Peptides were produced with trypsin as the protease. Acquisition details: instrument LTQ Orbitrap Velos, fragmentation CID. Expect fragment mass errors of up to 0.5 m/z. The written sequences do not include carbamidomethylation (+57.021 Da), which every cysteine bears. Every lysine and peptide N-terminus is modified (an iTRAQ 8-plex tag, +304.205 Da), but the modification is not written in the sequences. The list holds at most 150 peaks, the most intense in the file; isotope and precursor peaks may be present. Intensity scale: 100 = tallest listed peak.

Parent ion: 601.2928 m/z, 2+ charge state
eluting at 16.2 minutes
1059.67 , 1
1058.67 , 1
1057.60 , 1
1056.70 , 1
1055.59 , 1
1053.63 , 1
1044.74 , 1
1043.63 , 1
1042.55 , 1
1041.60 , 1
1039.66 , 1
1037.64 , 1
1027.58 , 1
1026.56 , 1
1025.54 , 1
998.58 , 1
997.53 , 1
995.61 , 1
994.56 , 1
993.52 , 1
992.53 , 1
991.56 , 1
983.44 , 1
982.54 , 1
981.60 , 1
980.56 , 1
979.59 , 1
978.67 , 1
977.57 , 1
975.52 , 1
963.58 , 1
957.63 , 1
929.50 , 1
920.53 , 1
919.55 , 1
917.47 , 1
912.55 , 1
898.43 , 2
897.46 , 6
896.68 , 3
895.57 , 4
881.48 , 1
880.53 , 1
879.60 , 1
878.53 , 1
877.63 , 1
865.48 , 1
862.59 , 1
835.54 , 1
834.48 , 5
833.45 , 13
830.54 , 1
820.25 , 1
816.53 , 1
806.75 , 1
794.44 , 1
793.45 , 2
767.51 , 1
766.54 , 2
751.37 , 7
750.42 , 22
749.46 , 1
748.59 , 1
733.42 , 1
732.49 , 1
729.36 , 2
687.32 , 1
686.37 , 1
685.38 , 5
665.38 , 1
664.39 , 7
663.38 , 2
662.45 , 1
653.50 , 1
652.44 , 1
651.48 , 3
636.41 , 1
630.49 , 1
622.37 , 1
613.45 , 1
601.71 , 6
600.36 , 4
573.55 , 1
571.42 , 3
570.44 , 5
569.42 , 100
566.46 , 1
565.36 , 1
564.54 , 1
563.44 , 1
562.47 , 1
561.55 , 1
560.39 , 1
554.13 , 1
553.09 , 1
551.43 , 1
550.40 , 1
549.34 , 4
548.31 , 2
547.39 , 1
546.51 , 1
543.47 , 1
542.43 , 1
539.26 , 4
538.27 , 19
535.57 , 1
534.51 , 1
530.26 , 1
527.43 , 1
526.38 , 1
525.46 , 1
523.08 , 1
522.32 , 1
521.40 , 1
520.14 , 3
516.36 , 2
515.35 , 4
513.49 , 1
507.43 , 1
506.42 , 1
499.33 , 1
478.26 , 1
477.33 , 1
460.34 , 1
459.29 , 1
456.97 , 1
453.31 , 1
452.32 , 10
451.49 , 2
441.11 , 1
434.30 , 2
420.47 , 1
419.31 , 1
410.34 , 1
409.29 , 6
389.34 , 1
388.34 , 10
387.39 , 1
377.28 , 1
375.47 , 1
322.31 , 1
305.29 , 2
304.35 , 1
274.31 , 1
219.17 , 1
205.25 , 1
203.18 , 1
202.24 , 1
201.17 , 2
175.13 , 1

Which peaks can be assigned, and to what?
409.29 y3 +SFR, 538.27 y4 +E, 750.42 y6 +PD, 452.32 b1 +M(+15.99), 549.34 b2 +P, 664.39 b3 +D, 410.34 y3+i, 453.31 b1+i, 539.26 y4+i, 550.40 b2+i, 665.38 b3+i, 751.37 y6+i

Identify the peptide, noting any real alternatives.
M(+15.99)PDESFR
Reliability: 0.98
Lower-ranked matches: none in contention

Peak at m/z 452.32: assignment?
What appears at m/z 452.32 is b1, namely the first residue (M), charge 1+.